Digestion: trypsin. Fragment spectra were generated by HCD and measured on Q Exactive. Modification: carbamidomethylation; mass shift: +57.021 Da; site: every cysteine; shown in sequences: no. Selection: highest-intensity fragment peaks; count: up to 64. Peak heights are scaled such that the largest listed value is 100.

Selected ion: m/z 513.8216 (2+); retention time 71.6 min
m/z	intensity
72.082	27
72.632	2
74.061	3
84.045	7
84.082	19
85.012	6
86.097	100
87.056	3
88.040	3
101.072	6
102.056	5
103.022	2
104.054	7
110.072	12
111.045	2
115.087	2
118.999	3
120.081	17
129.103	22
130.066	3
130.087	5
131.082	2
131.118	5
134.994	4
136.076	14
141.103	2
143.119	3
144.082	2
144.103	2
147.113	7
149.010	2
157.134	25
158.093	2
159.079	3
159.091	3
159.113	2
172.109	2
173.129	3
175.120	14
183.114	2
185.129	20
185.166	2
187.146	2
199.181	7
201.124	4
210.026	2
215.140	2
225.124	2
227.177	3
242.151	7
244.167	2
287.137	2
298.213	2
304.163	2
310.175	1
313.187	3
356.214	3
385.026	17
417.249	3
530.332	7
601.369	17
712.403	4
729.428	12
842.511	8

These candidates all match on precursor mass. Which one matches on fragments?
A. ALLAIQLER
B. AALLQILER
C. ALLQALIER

C
The counts of b and y ions that match are 7 for A, 4 for B and 9 for C.

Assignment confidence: very high, 99%
Identified fragments: 175.120 y1, 304.163 y2, 417.249 y3, 530.332 y4, 601.369 y5, 729.428 y6, 842.511 y7, 185.129 b2, 298.213 b3, 158.093 y1-NH3, 287.137 y2-NH3, 712.403 y6-NH3, 356.214 y6-H2O^2, 157.134 a2, 199.181 int LL-CO, 227.177 int LL, 242.151 int LQ, 313.187 int LQA, 84.045 immonium E-H2O, 86.097 immonium L/I, 101.072 immonium Q, 102.056 immonium E